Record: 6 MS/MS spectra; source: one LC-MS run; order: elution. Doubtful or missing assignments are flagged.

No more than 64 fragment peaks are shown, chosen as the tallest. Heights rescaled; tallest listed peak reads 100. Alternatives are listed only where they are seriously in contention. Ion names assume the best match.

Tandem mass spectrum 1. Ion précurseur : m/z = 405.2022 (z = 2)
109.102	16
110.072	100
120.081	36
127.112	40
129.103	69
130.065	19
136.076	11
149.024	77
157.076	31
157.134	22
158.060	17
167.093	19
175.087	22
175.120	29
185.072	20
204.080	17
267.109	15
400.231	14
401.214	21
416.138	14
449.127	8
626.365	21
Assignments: no ion series assigned
Interpretation: no reliable match

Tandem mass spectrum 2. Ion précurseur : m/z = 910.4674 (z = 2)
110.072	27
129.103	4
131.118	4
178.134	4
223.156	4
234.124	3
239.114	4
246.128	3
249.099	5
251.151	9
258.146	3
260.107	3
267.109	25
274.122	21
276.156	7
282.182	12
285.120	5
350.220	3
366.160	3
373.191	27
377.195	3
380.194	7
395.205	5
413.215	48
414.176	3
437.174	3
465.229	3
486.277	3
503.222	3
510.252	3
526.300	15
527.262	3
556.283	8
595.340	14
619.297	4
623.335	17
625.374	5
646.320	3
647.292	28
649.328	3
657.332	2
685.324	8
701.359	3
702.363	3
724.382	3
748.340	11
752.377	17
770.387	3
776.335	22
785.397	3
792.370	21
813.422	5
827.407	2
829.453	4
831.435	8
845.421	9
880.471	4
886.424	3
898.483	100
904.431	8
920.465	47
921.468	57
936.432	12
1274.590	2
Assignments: no ion series assigned
Interpretation: no reliable match

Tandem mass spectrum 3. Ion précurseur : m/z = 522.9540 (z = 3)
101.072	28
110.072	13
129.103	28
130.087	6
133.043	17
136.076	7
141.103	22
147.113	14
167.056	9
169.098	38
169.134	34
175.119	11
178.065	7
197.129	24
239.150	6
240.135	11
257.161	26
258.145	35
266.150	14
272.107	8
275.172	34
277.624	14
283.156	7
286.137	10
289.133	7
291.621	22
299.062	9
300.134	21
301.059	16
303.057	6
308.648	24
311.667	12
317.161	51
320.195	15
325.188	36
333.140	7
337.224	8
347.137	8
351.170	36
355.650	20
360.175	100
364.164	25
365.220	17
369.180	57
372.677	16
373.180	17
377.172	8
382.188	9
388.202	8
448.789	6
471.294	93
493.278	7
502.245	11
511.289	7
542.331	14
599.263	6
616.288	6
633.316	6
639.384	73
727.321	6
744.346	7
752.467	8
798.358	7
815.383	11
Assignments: 147.113 (y1) | 275.172 (y2) | 471.294 (y4) | 542.331 (y5) | 639.384 (y6) | 320.195 (y6++) | 752.467 (y7) | 289.133 (b2) | 388.202 (b3) | 502.245 (b4) | 616.288 (b5) | 308.648 (b5++) | 744.346 (b6) | 372.677 (b6++) | 815.383 (b7) | 129.103 (y1-H2O) | 130.087 (y1-NH3) | 257.161 (y2-H2O) | 258.145 (y2-NH3) | 272.107 (b2-NH3) | 599.263 (b5-NH3) | 300.134 (b5-NH3++) | 727.321 (b6-NH3) | 364.164 (b6-NH3++) | 798.358 (b7-NH3) | 133.043 (a1) | 266.150 (int(PAP)) | 325.188 (int(PVQ)) | 365.220 (int(PAPV)) | 493.278 (int(PAPVQ)) | 101.072 (imm Q)
Interpretation: C(cam)KVNNQALPAPVQK [0.99]
Mods: carbamidomethylation on C1
Molecular formula: C67H115N21O20S
Matched intensity: 50%
Cleavages seen: 11 of 13
Order not shown by the fragments: C1-K2, P11-V12

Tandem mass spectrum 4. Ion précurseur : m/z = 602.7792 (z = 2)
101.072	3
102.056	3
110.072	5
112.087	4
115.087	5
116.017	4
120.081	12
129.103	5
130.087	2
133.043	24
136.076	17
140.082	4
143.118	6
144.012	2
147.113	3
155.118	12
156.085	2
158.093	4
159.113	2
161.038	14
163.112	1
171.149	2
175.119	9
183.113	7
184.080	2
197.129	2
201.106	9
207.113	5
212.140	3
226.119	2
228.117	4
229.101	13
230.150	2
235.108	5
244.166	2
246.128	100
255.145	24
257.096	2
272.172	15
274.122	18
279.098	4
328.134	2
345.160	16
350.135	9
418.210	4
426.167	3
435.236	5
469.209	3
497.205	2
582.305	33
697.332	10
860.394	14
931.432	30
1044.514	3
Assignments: 175.119 (y1) | 272.172 (y2) | 435.236 (y3) | 582.305 (y4) | 697.332 (y5) | 860.394 (y6) | 931.432 (y7) | 1044.514 (y8) | 274.122 (b2) | 345.160 (b3) | 158.093 (y1-NH3) | 255.145 (y2-NH3) | 418.210 (y3-NH3) | 133.043 (a1) | 246.128 (a2) | 207.113 (int(AY-CO)) | 235.108 (int(AY)) | 279.098 (int(YD)) | 350.135 (int(AYD)) | 426.167 (int(YDF)) | 497.205 (int(AYDF)) | 112.087 (imm R-NH3) | 120.081 (imm F) | 136.076 (imm Y)
Interpretation: C(cam)LAYDFYPR [0.99]
Mods: carbamidomethylation on C1
Molecular formula: C56H77N13O15S
Matched intensity: 74%
Cleavages seen: 8 of 8
Taxon: Equus caballus
Order not shown by the fragments: none

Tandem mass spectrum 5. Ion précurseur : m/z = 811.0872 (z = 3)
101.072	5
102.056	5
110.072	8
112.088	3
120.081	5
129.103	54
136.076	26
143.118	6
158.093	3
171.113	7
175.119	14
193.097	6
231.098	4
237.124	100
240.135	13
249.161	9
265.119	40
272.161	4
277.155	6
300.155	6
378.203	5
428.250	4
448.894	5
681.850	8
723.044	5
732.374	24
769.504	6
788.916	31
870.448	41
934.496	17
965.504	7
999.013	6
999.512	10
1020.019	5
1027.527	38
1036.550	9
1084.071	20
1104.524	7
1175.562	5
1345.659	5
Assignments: 175.119 (y1) | 681.850 (y12++) | 732.374 (y13++) | 788.916 (y14++) | 870.448 (y15++) | 934.496 (y16++) | 999.013 (y17++) | 1027.527 (y18++) | 1084.071 (y19++) | 265.119 (b2) | 378.203 (b3) | 158.093 (y1-NH3) | 1104.524 (y9-NH3) | 1175.562 (y10-NH3) | 1345.659 (y12-NH3) | 237.124 (a2) | 143.118 (int(LG-CO)) | 171.113 (int(LG)) | 249.161 (int(YL-CO)) | 272.161 (int(TAV)) | 277.155 (int(YL)) | 300.155 (int(LGE)) | 428.250 (int(LGEK)) | 101.072 (imm Q) | 102.056 (imm E) | 112.088 (imm R-NH3) | 136.076 (imm Y) | 999.512 (y17++ 13C)
Interpretation: TYLGEKYLTAVANLRQC(cam)STSR [0.90]
Mods: carbamidomethylation on C17
Molecular formula: C104H171N31O34S
Matched intensity: 78%
Cleavages seen: 9 of 20
Taxon: Equus caballus
Order not shown by the fragments: T1-Y2, A10-S20

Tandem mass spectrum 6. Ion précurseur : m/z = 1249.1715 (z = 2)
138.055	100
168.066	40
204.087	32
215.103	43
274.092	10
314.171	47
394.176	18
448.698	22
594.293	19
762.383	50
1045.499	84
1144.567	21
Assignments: 394.176 (y3) | 594.293 (y5) | 762.383 (y7) | 1045.499 (y10) | 1144.567 (y11) | 215.103 (b2) | 314.171 (b3)
Interpretation: DVVLTQTPLSLSVVPGEPASISC(cam)K [0.90]
Mods: carbamidomethylation on C23
Molecular formula: C109H185N27O37S
Matched intensity: 58%
Cleavages seen: 7 of 23
Taxon: Equus caballus
Order not shown by the fragments: D1-V2, L4-V13, P15-E17, P18-A19, S20-I21, S22-K24

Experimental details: The sample material stems from Equus caballus. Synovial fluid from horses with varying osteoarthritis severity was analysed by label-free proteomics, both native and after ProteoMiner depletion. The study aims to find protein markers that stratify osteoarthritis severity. Sample details: material: synovial fluid; extract: native (no depletion). The enzyme used for digestion was trypsin. The spectra were recorded on Q Exactive.